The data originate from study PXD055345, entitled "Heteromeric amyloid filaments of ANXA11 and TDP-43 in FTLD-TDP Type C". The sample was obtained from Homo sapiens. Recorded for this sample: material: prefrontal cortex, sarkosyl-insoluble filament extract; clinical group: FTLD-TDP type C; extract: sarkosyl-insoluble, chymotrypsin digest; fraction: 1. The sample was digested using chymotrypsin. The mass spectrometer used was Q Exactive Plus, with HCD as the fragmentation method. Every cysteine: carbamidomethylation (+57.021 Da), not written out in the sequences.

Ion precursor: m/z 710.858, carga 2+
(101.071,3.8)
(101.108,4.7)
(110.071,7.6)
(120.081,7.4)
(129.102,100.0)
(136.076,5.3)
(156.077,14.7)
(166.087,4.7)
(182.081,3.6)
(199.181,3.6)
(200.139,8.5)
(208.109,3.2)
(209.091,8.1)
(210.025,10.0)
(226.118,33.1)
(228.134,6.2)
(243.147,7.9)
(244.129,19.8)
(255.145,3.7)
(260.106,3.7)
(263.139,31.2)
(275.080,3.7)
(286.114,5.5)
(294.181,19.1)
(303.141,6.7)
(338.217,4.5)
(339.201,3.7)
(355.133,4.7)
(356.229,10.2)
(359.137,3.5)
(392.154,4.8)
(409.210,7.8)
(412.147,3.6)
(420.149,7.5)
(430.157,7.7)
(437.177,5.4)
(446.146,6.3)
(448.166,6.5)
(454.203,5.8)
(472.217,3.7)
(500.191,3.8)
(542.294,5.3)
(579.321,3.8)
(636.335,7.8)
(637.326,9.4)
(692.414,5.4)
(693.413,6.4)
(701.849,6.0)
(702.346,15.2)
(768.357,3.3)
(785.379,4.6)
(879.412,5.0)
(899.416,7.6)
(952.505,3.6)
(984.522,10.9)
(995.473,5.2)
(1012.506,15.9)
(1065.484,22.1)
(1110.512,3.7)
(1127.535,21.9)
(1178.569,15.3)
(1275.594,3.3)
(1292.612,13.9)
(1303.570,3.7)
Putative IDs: {"KNIGENEGGIDKF": "99%"}
Modifications: none | Molecular formula: C61H97N17O22 | Theoretical neutral mass: 1419.6994 Da | Explained intensity: 48% | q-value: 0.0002 | Protein's organism: Homo sapiens | Precursor neutral mass: 1419.701 Da | Residues whose order the peaks leave open: G4-E5, N6-E7
Annotated peaks: b2-NH3 = 226.118; y10 = 1065.484; b11 = 1127.535; int(DK) = 244.129; y2 = 294.181; b10 = 1012.506; y11 = 1178.569; p-NH3(2+) = 702.346; y12 = 1292.612; b3 = 356.229; int(NI-CO) = 200.139; b2 = 243.147; y6 = 636.335; y3 = 409.210; int(GENE) = 430.157; b9 = 899.416; imm. F = 120.081; int(NI) = 228.134; p-H2O(2+) = 701.849; b5 = 542.294; b10-NH3 = 995.473; a1 = 101.108; y1 = 166.087; b7 = 785.379; b3-H2O = 338.217; b3-NH3 = 339.201; b11-NH3 = 1110.512; y12-NH3 = 1275.594; b7-NH3 = 768.357